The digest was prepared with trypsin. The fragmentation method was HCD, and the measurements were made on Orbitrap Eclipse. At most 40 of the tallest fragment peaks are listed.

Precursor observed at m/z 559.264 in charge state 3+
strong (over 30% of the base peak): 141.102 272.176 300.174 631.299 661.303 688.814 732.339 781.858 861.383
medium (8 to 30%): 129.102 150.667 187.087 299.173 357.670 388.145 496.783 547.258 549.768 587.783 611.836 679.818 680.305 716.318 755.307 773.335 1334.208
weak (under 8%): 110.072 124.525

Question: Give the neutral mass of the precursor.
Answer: The value is 1674.770 Da, the product of (m/z − 1.00728) and 3.

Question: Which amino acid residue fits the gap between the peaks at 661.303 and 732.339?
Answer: The gap comes to 71.036. The residue that fits is alanine (A), residue mass 71.037.

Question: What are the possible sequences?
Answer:
1. LWDSGQKEAGGGGNGSR	very strong

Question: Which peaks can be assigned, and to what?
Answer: 547.258: y6 | 661.303: y8 | 732.339: y9 | 861.383: y10 | 587.783: y13 2+ | 631.299: y14 2+ | 688.814: y15 2+ | 781.858: y16 2+ | 300.174: b2 | 357.670: y9-H2O 2+ | 680.305: y15-NH3 2+ | 773.335: y16-NH3 2+ | 272.176: a2 | 388.145: internal DSGQ

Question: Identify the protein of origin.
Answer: Nucleus accumbens-associated protein 1 (NACC1, Q96RE7), residues 185 to 201.